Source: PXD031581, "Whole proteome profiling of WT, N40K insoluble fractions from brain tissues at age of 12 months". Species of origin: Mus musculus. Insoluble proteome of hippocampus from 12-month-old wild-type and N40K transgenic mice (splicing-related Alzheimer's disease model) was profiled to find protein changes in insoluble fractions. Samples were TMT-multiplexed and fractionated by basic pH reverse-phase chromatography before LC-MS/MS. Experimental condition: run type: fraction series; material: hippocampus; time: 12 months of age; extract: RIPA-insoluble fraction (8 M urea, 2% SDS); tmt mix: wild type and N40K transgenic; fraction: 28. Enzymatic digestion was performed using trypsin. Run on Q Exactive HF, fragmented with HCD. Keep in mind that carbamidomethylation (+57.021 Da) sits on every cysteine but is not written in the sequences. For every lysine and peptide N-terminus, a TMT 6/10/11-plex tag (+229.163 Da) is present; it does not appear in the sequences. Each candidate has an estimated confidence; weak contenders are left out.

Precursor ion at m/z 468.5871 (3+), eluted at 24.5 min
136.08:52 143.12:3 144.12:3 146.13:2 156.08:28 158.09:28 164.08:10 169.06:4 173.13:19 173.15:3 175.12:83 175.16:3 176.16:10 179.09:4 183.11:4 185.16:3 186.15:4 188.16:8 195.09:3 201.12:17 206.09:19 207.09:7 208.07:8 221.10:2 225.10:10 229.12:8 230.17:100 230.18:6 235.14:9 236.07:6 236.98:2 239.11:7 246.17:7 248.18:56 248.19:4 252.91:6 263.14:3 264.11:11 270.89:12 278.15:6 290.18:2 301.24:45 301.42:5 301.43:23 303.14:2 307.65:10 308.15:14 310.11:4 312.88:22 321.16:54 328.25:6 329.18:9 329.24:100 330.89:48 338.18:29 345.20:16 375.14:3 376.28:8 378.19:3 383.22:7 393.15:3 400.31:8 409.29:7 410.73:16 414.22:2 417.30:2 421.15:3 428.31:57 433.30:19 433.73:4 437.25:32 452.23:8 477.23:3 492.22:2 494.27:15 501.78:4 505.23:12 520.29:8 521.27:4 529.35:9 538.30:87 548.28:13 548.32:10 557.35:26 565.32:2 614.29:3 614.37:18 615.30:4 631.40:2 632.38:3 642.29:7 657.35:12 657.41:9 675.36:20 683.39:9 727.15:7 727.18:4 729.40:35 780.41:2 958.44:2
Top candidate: VVEGN(+0.98)HTVYR - 0.99
Modifications: deamidation on N5
Calculated mass: 1402.7408 Da
Share of listed intensity explained: 60%
Backbone bonds with an ion: 9 of 9
Neutral mass: 1402.739 Da
Ion assignments: Imm-Y 136.08; y1-NH3 158.09; int(TV-CO) 173.13; y1 175.12; int(TV-H2O) 183.11; int(TV) 201.12; int(HT-H2O) 221.10; int(VE) 229.12; tag ion 230.17; int(VY-CO) 235.14; int(HT) 239.11; int(VY) 263.14; a1 301.24; int(GN(+0.98)H) 310.11; y2-NH3 321.16; y5-H2O++ 329.18; b1 329.24; y2 338.18; a2 400.31; b2 428.31; b6++ 433.73; y3 437.25; y4-H2O 520.29; y4-NH3 521.27; a3 529.35; y4 538.30; b3 557.35; b4 614.37; y5-H2O 657.35; y5 675.36; b5 729.40; y8-H2O 958.44